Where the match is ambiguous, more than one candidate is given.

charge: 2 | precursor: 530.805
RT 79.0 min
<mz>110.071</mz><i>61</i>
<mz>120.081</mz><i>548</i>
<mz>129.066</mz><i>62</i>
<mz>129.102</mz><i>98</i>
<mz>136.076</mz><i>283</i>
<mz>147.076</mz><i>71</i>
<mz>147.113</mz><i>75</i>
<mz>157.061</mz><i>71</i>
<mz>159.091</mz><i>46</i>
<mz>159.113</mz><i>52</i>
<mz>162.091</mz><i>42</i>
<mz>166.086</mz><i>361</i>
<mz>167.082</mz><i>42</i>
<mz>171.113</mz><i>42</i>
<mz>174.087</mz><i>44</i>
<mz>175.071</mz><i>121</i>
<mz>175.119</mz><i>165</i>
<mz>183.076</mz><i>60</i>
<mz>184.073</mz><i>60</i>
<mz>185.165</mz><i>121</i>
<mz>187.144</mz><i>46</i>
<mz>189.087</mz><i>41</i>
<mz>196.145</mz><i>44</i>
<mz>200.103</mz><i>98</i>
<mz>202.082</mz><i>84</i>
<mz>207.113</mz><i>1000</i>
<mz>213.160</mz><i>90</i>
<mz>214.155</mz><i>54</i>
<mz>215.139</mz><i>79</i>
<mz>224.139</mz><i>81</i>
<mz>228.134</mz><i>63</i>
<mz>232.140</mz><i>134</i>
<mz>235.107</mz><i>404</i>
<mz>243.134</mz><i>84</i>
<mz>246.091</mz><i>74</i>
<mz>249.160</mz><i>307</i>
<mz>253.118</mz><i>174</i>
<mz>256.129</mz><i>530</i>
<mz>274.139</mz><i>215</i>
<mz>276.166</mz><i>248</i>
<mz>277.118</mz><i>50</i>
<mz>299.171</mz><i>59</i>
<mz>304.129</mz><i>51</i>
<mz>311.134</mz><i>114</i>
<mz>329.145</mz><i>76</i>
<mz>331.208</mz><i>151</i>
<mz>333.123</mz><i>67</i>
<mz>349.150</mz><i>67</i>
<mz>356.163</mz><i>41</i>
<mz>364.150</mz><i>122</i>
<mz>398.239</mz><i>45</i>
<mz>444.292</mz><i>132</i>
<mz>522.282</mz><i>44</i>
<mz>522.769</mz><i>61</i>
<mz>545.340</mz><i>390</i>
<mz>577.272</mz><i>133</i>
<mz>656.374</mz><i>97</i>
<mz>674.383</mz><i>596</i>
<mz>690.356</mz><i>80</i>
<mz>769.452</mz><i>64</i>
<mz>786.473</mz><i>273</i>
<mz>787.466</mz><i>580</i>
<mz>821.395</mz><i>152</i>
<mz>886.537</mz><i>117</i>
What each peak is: 674.383 = y6, 787.466 = y7, 256.129 = b3-18, 545.340 = y5, 274.139 = b3, 175.119 = y1, 331.208 = y3, 232.140 = y2, 444.292 = y4, 175.071 = b2, 886.537 = y8, 656.374 = y6-18, 157.061 = b2-18, 147.076 = a2, 769.452 = y7-18
Proposed peptide: SSVLETIVGR - confident
Modifications: none
Theoretical neutral mass: 1059.5924 Da
From protein: Dynamin protein dnm1 (A0A0F7SL65)
Protein's organism: Phaffia rhodozyma
Order taken from the database: none

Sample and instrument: Source species: Phaffia rhodozyma. Conditions of this sample: strain: CBS 6938; genotype: wild type; material: cells; time: 12 h culture; extract: K-ε-GG ubiquitin remnant peptide enrichment. The sample was digested using trypsin. Instrument: Q Exactive HF-X (fragmentation by HCD).